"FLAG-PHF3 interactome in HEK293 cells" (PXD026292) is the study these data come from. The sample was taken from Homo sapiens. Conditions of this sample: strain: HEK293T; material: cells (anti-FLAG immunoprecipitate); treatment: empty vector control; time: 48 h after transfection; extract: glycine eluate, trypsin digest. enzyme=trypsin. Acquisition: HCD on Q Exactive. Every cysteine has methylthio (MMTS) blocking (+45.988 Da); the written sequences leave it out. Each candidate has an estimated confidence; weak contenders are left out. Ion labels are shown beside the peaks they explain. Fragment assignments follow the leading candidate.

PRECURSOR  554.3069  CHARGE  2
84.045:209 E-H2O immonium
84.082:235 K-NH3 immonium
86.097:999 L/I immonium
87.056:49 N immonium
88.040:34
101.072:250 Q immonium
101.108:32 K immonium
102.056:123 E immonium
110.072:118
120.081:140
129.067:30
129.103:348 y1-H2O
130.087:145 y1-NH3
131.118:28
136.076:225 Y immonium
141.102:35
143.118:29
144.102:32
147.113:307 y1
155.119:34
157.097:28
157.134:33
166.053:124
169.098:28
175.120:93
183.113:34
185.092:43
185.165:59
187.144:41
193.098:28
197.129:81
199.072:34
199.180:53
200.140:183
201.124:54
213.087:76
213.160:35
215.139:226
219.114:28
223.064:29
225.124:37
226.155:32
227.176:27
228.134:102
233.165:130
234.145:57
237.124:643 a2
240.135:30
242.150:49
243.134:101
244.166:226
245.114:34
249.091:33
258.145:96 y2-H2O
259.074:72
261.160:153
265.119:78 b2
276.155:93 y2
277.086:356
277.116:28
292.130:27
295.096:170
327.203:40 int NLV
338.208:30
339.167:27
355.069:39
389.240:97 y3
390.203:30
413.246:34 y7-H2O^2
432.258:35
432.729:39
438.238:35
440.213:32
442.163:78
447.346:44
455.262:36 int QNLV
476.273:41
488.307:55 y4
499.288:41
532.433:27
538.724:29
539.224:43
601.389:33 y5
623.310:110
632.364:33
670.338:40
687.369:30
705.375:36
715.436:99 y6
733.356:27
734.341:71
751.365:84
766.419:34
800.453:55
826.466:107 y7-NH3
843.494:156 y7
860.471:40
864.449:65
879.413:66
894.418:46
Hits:
* TYQNLVIEK [0.99]
Monoisotopic mass: 1106.5972 Da
Bonds covered: 7 of 8
Protein: Kinetochore-associated protein 1 (KNTC1, P50748)
Location: 135-143
Neutral mass: 1106.599 Da
Order not shown by the fragments: T1-Y2